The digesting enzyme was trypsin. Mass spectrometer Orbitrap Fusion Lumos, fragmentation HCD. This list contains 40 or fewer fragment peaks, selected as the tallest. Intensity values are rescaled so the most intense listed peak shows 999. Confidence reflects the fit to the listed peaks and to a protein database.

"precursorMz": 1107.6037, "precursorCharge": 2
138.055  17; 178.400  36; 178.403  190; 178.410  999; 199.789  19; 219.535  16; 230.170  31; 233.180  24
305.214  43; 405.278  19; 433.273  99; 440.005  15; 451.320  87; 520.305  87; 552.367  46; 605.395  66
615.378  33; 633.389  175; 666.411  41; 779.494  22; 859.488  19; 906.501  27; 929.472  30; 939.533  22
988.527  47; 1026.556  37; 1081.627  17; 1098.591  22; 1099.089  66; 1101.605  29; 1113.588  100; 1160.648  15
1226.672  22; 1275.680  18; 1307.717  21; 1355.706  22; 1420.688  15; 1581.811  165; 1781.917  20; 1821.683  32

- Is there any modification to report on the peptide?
  Yes, as follows: a TMTpro tag on the N-terminus, carbamidomethylation on C10 and a TMTpro tag on K14.

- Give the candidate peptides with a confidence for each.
  (+304.21)-QSLPEEISSC(+57.02)LNTK(+304.21) [firm]

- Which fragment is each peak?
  {"y1": 451.320, "y2": 552.367, "y3": 666.411, "y4": 779.494, "y5": 939.533, "y6": 1026.556, "y7": 1113.588, "y8": 1226.672, "y9": 1355.706, "y11": 1581.811, "y13": 1781.917, "b1": 433.273, "b2": 520.305, "b3": 633.389, "b5": 859.488, "b6": 988.527, "b7": 1101.605, "b9": 1275.680, "b3-H2O": 615.378, "a1": 405.278, "a3": 605.395, "parent-H2O++": 1098.591, "parent-NH3++": 1099.089, "whole tag": 305.214}

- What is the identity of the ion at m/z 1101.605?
  mz=1101.605; ion=b7; description=the first 7 residues (QSLPEEI), charge 1+

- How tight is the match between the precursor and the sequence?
  Against the calculated m/z of 1107.6002, the error is +3.1 ppm.